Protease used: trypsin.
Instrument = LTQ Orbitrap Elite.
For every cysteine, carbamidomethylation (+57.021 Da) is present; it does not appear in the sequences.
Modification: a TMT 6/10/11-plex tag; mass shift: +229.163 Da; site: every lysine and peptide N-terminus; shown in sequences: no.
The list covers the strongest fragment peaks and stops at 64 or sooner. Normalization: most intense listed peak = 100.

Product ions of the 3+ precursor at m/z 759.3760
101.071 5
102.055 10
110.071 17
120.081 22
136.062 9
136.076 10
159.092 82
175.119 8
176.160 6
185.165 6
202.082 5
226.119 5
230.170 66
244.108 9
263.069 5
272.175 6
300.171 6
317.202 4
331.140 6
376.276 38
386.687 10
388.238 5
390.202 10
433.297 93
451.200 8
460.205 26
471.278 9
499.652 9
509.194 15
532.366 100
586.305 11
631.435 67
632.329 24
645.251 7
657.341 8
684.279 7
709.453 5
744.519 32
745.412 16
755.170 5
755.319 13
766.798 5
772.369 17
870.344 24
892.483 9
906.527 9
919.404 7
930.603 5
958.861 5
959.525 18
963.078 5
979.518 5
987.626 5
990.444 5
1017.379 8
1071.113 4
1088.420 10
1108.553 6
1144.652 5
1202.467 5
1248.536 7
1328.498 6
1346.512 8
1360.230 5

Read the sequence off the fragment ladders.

Precursor neutral mass is 2275.106 Da (m/z 759.3760, charge state 3+).

The y ladder begins at 19.018 (water plus a proton) and is read from the C-terminus:
y1 376.276: +357.258 = K(+229.16)
y2 433.297: +57.021 = G
y3 532.366: +99.069 = V
y4 631.435: +99.069 = V
y5 744.519: +113.084 = L/I
y6 930.603: +186.084 = W
y7 987.626: +57.023 = G
Final y -> MH+: 1288.49 = an open gap

b series, N-terminal residue first, counted from a proton (1.007):
b1 317.202: +316.195 = S with the terminal +229.16
b2 388.238: +71.036 = A
b(n) 684.279: +296.041 = an open gap
b(n) 755.319: +71.040 = A
b(n) 870.344: +115.025 = D
b(n) 1017.379: +147.035 = M(+15.99)
b(n) 1088.420: +71.041 = A
b(n) 1202.467: +114.047 = N
b(n) 1346.512: +144.045 = maybe G + S; order not shown

Given the precursor mass, the b ion at 1202.467 and the y ion at 987.626 break bonds that are 87.03 apart: S

Partial sequence: SA<296.041>ADM(+15.99)ANSGWLVVGK. Each L may be isoleucine.

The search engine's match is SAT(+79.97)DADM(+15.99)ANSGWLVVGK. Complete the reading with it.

- T(+79.97)D: calculated 296.041, observed 296.041
The peptide's calculated mass is 2275.096 Da.

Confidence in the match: high
Ion assignments: 159.092: imm. W, 202.082: internal NS, 230.170: tag ion, 244.108: internal GW, 263.069: internal DM(+15.99), 272.175: internal WL-CO, 300.171: internal WL, 317.202: b1, 331.140: internal SGW, 376.276: y1, 388.238: b2, 433.297: y2, 471.278: b3-H3PO4, 532.366: y3, 586.305: b4-H3PO4, 631.435: y4, 657.341: b5-H3PO4, 684.279: b4, 744.519: y5, 755.319: b5, 772.369: b6-H3PO4, 870.344: b6, 919.404: b7-H3PO4, 930.603: y6, 987.626: y7, 990.444: b8-H3PO4, 1017.379: b7, 1088.420: b8, 1202.467: b9, 1248.536: b11-H3PO4, 1328.498: b11-H2O, 1346.512: b11